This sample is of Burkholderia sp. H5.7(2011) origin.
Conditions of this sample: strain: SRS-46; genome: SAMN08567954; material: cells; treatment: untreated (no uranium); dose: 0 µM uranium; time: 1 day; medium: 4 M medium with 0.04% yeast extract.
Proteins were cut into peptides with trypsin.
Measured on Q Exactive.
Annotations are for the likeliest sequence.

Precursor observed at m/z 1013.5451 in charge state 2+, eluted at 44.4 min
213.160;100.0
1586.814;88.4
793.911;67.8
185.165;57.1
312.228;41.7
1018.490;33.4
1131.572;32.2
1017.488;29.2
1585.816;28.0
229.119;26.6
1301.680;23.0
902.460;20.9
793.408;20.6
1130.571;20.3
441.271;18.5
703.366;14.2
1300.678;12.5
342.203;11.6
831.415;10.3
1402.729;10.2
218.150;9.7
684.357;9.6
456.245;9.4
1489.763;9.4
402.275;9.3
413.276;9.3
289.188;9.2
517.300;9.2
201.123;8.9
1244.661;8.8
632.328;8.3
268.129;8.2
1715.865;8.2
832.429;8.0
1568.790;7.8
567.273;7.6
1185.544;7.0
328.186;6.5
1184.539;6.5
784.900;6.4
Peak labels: 185.165: a2; 201.123: y2-NH3; 213.160: b2; 218.150: y2; 229.119: internal VE; 289.188: y3; 312.228: b3; 342.203: internal IVE; 402.275: y4; 413.276: a4; 441.271: b4; 456.245: internal PSTGL; 517.300: y5; 632.328: y6; 703.366: y7; 784.900: y16-NH3^2; 793.408: y16^2; 831.415: y8; 902.460: y9; 1017.488: y10; 1018.490: y10 13C; 1130.571: y11; 1300.678: y13; 1568.790: y16-NH3; 1585.816: y16
First choice: VIVEPSTGLLDAQADDLAAK
Certainty: 0.99
Close rivals: nothing close
Formula: C88H148N22O32 | Mass error: +6.2 ppm | Bond coverage: 14 of 19 | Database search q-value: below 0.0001 | Residues whose order the peaks leave open: V1-I2, P5-T7, G8-L9, A19-K20